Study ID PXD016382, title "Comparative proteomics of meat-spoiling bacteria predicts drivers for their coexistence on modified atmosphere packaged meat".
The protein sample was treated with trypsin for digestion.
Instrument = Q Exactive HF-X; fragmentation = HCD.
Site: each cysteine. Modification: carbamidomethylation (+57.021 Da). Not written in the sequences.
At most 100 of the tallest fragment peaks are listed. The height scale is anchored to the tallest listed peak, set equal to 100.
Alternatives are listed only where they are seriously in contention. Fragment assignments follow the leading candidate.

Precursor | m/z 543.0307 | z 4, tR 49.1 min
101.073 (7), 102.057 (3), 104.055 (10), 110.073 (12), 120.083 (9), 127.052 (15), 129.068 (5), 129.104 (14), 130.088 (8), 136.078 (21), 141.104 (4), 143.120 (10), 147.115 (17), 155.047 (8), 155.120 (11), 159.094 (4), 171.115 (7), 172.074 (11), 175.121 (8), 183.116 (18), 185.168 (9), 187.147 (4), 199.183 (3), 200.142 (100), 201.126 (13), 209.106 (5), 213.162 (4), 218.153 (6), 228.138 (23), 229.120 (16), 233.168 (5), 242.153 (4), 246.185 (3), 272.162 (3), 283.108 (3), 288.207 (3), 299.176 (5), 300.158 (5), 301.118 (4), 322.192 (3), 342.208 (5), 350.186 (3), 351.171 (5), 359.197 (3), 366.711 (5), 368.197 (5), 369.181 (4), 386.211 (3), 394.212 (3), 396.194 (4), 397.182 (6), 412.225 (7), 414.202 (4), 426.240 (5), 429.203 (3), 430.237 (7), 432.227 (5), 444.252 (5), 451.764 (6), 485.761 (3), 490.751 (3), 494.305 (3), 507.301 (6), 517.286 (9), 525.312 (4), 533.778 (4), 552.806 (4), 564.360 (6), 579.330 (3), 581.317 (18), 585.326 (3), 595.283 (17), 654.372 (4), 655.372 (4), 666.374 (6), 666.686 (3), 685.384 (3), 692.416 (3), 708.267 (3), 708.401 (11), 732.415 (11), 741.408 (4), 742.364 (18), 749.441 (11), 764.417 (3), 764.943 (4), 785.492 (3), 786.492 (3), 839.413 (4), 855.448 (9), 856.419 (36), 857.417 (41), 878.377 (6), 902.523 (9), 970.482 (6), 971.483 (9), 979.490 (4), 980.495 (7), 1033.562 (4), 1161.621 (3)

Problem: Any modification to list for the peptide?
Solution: No modifications to list.

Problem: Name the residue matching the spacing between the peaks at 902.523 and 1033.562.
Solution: The observed gap, 131.039, agrees with the residue mass of methionine (M), 131.040.

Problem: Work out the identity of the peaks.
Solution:
- 147.12: y1
- 218.15: y2
- 494.31: y4
- 732.42: y6
- 366.71: y6(2+)
- 902.52: y8
- 451.76: y8(2+)
- 1033.56: y9
- 517.29: y9(2+)
- 552.81: y10(2+)
- 1161.62: y11
- 581.32: y11(2+)
- 666.37: y13(2+)
- 585.33: y17(3+)
- 666.69: y19(3+)
- 172.07: b2
- 129.10: y1-H2O
- 130.09: y1-NH3
- 200.14: y2-H2O
- 201.13: y2-NH3
- 155.05: b2-NH3
- 708.27: b7-NH3
- 878.38: b9-NH3
- 228.14: internal-GLG
- 242.15: internal-LGA
- 272.16: internal-TIG
- 299.18: internal-GLGA
- 102.06: imm(E)
- 104.06: imm(M)
- 110.07: imm(H)
- 136.08: imm(Y)

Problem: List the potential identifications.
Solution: GNDEAHTIGLGAMGLHTYLAK (0.98)

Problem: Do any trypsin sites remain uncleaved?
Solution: Zero.

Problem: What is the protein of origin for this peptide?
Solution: Ribonucleoside-diphosphate reductase (CKN69_03935, A0A7Z8D0Y5, Carnobacterium divergens), residues 469 to 489 (shared; other genes: 1).